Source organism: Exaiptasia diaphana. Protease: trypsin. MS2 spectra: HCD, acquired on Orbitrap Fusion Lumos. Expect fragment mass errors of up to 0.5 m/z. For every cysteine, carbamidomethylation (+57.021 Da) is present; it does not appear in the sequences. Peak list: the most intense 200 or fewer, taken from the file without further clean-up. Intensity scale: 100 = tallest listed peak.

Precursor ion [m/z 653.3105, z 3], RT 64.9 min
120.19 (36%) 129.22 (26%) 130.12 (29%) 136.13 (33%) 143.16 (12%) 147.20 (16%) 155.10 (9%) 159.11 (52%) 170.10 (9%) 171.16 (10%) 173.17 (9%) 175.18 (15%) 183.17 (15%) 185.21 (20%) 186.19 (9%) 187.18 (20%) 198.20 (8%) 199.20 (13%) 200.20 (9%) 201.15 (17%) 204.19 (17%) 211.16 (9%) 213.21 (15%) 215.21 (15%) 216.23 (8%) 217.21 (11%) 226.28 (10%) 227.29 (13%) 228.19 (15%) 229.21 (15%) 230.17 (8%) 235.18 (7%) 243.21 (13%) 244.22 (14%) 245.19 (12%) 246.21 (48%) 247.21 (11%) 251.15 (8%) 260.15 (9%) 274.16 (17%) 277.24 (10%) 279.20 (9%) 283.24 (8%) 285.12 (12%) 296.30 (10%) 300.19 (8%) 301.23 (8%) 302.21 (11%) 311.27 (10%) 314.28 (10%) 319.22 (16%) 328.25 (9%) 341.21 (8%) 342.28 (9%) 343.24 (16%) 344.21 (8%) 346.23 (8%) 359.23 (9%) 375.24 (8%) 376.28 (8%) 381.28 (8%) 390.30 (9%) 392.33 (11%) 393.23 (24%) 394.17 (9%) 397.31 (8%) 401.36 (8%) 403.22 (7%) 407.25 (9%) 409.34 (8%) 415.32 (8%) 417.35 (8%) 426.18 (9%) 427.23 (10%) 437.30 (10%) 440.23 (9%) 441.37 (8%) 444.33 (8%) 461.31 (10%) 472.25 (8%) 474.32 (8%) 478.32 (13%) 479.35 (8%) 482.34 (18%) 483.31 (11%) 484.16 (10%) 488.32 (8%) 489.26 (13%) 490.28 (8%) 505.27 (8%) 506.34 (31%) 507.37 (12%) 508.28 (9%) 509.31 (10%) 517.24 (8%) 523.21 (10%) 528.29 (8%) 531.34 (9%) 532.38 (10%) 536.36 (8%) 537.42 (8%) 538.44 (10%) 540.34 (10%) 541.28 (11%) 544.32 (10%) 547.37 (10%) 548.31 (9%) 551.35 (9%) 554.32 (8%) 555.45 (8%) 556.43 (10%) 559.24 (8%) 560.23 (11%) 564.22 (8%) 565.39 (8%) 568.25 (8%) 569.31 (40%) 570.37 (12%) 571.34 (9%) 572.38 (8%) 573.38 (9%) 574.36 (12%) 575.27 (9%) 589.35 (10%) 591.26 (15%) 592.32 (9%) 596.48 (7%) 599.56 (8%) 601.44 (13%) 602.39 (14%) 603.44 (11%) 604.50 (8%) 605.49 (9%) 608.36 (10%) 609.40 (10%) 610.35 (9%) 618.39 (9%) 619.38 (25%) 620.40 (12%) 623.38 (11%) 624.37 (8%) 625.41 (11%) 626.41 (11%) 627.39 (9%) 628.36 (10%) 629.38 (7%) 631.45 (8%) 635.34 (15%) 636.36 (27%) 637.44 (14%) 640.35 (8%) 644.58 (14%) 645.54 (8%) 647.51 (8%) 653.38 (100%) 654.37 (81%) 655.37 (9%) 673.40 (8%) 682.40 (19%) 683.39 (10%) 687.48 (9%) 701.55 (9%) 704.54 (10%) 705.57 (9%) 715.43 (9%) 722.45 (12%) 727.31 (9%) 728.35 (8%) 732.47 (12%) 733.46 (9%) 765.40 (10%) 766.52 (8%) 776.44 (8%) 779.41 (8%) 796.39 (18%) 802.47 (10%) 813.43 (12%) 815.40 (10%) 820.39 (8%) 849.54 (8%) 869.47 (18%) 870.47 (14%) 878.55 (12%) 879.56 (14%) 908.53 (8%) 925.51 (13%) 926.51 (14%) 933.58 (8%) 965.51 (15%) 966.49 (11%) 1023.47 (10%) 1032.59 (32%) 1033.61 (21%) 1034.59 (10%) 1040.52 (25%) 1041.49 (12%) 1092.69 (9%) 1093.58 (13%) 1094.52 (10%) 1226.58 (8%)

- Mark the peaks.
    147.20 y1 +K
  204.19 y2 +G
  319.22 y3 +D
  482.34 y4 +Y
  569.31 y5 +S
  682.40 y6 +L
  796.39 y7 +N
  925.51 y8 +E
  1040.52 y9 +D
  1226.58 y10 +W
  228.19 b2 +IN
  343.24 b3 +D
  506.34 b4 +Y
  619.38 b5 +L
  732.47 b6 +L
  129.22 y1-H2O
  488.32 b4-H2O
  602.39 b5-NH3
  136.13 imm Y
  159.11 imm W
  507.37 b4 isotope
  570.37 y5 isotope
  620.40 b5 isotope
  683.39 y6 isotope
  1041.49 y9 isotope

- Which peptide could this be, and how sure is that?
  1. INDYLLWDENLSYDGK | 0.99

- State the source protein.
  Elongation factor 1-gamma (A0A913WZY6), residues 397 to 412.

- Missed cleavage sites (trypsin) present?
  No, none.